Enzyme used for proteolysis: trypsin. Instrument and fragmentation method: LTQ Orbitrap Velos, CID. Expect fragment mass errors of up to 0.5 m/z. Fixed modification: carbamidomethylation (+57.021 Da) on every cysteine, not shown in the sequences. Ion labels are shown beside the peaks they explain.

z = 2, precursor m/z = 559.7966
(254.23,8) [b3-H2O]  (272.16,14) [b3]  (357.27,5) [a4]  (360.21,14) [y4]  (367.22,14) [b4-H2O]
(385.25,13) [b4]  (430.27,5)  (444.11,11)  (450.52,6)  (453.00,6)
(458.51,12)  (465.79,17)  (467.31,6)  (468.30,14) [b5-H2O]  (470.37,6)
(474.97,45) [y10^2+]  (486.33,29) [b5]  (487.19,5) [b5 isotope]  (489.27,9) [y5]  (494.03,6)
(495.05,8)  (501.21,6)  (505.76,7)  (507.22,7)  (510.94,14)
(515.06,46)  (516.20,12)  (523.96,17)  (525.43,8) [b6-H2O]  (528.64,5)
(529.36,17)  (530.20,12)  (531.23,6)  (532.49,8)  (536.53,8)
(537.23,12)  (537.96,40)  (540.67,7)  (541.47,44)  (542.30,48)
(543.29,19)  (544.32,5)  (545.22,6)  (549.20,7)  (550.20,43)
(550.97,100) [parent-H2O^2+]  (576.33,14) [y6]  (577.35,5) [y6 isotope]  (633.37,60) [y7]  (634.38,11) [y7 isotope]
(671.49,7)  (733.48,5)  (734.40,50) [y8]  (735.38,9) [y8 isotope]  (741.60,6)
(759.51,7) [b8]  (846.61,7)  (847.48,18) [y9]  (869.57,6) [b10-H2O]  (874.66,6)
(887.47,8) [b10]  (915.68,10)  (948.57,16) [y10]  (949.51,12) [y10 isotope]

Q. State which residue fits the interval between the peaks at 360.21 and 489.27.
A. The peaks are 129.06 apart, matching glutamate (E) with residue mass 129.04.

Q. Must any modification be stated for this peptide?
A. None to report.

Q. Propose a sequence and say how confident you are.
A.
1. AVTLTGSEGAGR	0.99

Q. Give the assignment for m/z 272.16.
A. For m/z 272.16, the assignment is b3: the first 3 residues (AVT), charge 1+.

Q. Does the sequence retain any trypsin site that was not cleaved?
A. No missed sites.

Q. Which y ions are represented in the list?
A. y4, y5, y6, y7, y8, y9 and y10.